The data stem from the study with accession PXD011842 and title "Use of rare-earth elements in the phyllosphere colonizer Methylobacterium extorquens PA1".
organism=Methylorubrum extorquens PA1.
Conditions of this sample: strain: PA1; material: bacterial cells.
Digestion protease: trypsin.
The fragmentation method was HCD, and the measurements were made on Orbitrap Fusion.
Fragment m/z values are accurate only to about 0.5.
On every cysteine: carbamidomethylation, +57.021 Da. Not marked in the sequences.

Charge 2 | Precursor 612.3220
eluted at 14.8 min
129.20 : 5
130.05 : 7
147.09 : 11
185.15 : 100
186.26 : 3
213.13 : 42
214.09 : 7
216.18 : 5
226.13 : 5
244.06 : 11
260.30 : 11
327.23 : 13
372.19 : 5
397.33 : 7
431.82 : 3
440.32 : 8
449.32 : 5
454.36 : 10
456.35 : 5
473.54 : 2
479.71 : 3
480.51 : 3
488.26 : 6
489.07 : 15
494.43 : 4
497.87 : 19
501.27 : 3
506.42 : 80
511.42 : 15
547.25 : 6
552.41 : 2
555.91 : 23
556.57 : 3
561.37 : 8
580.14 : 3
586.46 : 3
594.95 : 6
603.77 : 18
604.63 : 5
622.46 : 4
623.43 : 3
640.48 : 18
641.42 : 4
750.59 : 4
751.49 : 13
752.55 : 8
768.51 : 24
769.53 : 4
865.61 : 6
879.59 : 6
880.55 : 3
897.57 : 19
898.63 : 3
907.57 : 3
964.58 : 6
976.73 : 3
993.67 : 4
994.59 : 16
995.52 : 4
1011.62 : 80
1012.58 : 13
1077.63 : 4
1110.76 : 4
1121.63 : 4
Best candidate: LVNEQENHLK (0.99)
Modifications: none
Formula: C52H86N16O18
Matched intensity: 74%
Cleavages seen: 9 of 9
Measured neutral mass: 1222.629 Da
Peak labels:
129.20,y1-H2O
147.09,y1
185.15,a2
213.13,b2
260.30,y2
327.23,b3
397.33,y3
440.32,y7-H2O^2
449.32,y7^2
456.35,b4
494.43,y4-NH3
506.42,y8^2
511.42,y4
555.91,y9^2
622.46,y5-H2O
640.48,y5
641.42,y5 iso1
751.49,y6-NH3
752.55,y6-NH3 iso1
768.51,y6
769.53,y6 iso1
879.59,y7-H2O
897.57,y7
898.63,y7 iso1
964.58,b8
994.59,y8-NH3
995.52,y8-NH3 iso1
1011.62,y8
1012.58,y8 iso1
1077.63,b9
1110.76,y9